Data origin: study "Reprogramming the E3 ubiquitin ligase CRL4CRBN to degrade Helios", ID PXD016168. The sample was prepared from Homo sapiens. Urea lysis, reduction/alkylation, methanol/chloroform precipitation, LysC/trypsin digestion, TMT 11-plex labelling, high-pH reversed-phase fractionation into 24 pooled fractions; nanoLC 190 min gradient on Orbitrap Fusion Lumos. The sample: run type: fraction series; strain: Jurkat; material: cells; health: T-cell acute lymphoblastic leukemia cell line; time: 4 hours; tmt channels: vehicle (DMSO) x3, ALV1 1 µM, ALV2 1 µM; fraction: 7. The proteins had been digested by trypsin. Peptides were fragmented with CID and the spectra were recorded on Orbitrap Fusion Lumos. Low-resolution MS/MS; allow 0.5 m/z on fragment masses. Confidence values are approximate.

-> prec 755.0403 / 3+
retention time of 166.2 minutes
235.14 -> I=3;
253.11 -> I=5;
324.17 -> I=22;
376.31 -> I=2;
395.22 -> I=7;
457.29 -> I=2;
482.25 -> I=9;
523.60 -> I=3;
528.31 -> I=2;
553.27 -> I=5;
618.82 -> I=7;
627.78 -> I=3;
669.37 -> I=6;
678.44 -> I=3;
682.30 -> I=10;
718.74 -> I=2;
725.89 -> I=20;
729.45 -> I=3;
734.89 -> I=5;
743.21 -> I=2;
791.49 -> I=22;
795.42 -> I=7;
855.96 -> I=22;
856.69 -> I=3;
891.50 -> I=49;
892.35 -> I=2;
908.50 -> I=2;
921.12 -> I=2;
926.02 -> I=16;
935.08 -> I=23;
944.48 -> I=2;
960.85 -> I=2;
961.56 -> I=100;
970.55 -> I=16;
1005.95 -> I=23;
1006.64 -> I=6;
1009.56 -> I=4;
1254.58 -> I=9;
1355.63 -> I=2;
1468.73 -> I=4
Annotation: 253.11: y2+ +PH, 324.17: y3+ +A, 395.22: y4+ +A, 482.25: y5+ +S, 553.27: y6+ +A, 682.30: y7+ +E, 795.42: y8+ +L, 908.50: y9+ +L, 1009.56: y10+ +T, 1254.58: b11+, 627.78: b11++, 1355.63: b12+ +T, 678.44: b12++, 1468.73: b13+ +L, 734.89: b13++, 791.49: b14++ +L, 855.96: b15++ +E, 891.50: b16++ +A, 935.08: b17++ +S, 970.55: b18++ +A, 1005.95: b19++ +A, 235.14: y2-H2O+, 618.82: b11-H2O++, 669.37: b12-H2O++, 725.89: b13-H2O++, 926.02: b17-H2O++, 961.56: b18-H2O++
Sequence: (+229.16)-MTGGGFGGC(+57.02)TVTLLEASAAPH 90%
PTMs: a TMT 6/10/11-plex tag on the N-terminus and carbamidomethylation on C9
Formula: C94[13C]4H156N25[15N]O31S2
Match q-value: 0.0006
Source protein: Galactokinase (GALK1, P51570)
Species: Homo sapiens
Observed mass: 2262.099 Da
Cleavage: one end was not made by the enzyme